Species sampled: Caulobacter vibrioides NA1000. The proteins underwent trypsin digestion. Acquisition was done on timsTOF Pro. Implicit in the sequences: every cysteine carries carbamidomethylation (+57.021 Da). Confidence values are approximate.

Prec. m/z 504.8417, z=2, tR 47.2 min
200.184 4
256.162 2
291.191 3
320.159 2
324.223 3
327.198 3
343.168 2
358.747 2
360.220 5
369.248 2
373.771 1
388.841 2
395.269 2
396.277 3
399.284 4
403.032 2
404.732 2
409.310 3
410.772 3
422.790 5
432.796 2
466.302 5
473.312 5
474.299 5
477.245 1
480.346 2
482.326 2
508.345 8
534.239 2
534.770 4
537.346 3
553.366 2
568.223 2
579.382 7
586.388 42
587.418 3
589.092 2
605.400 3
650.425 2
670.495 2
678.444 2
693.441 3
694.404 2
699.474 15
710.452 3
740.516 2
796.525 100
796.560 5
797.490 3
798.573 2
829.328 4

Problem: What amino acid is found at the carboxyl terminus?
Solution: Lysine (K)

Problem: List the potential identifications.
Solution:
1. IVPILLAAAK (near certain)

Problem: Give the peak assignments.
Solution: LAAA internal at 327.198, y4 at 360.220, LLAA internal at 369.248, y5 at 473.312, PILLA internal at 508.345, PILLAA internal at 579.382, y6 at 586.388, y7 at 699.474, y8 at 796.525

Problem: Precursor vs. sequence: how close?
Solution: Expected m/z 504.8444; deviation -5.4 ppm.

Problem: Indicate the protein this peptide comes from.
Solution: Phosphoribosylamine--glycine ligase (purD, Q9ABD2), residues 306 to 315.

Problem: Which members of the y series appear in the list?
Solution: y4, y5, y6, y7 and y8.